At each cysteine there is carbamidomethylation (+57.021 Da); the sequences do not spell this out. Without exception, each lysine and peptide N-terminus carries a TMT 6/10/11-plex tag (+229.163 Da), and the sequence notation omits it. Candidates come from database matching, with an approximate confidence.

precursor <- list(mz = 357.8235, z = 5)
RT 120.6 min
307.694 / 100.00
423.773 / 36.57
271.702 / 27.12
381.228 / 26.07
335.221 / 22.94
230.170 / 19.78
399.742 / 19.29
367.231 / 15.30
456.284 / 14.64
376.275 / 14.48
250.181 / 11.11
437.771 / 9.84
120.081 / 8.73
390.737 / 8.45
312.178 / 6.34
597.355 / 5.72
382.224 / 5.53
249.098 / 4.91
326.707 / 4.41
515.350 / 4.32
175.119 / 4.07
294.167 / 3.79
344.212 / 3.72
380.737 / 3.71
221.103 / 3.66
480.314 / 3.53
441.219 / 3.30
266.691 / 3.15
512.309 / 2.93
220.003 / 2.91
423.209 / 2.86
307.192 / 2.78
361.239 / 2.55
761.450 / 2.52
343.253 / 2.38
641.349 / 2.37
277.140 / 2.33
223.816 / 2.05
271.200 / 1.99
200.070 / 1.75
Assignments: 307.694 is b3^2 | 381.228 is b4^2 | 335.221 is y3^2 | 230.170 is whole tag | 399.742 is y4^2 | 456.284 is y5^2 | 376.275 is y1 | 250.181 is b2^2 | 437.771 is b5^2 | 120.081 is immonium F | 390.737 is y4-H2O^2 | 597.355 is b3-NH3 | 326.707 is y3-NH3^2 | 515.350 is y2-NH3 | 294.167 is internal HR | 266.691 is y2^2 | 423.209 is internal EHR | 761.450 is b4 | 343.253 is b1 | 223.816 is y3^3
Best candidate: LRDFLLEHRK
Assignment confidence: 0.99
Bonds covered: 9 of 9
Protein: Syntaxin-18 (STX18, Q9P2W9)
Neutral mass: 1784.081 Da
Residues whose order the peaks leave open: none

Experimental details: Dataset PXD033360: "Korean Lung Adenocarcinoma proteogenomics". Sample organism: Homo sapiens. Conditions of this sample: material: lung tissue; clinical group: never-smoker lung adenocarcinoma without EGFR or ALK alteration; extract: tryptic peptides, high-pH reversed-phase fraction, global proteome; fraction: 21. Enzymatic digestion was performed using trypsin. The instrument was Q Exactive, and the fragmentation method was HCD.